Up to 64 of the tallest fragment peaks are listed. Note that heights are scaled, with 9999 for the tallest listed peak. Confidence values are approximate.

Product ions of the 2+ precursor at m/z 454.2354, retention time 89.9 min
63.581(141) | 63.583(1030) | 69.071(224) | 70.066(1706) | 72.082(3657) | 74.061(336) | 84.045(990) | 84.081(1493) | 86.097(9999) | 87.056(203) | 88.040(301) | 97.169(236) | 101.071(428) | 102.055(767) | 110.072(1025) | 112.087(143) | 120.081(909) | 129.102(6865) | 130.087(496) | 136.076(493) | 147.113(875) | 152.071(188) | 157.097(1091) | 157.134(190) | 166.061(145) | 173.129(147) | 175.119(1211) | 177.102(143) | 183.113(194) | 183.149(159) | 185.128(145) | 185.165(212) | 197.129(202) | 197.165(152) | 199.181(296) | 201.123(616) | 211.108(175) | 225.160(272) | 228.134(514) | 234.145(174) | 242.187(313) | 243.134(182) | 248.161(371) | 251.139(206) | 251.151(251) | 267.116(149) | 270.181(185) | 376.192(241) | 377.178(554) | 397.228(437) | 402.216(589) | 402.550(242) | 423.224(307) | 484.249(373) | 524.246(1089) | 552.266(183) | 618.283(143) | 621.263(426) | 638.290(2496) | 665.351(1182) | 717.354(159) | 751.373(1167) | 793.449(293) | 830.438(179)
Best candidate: GVINFSDR, 95%
Formula: C39H62N12O13
Theoretical neutral mass: 906.4559 Da
Precursor error: +0.3 ppm
Backbone bonds with an ion: 5 of 7
Protein's organism: Drosophila melanogaster
Precursor neutral mass: 906.456 Da
Assignments: 175.119 is y1, 377.178 is y3, 524.246 is y4, 638.290 is y5, 751.373 is y6, 376.192 is y6(2+), 157.097 is b2, 270.181 is b3, 621.263 is y5-NH3, 129.102 is a2, 242.187 is a3, 228.134 is internal-IN, 72.082 is V immonium, 86.097 is L/I immonium, 87.056 is N immonium, 88.040 is D immonium, 112.087 is R-NH3 immonium, 120.081 is F immonium
Probably co-isolated: LKLEFEK (2+), giving 147.113 is y1, 423.224 is y3, 552.266 is y4, 665.351 is y5, 793.449 is y6

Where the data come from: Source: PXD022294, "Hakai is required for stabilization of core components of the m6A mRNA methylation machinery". Sampled organism(s): Drosophila melanogaster. Sample conditions: strain: S2R+; material: cells; genotype: control knockdown (lacZ dsRNA). The digesting enzyme was trypsin. The fragmentation method was HCD, and the measurements were made on Q Exactive Plus.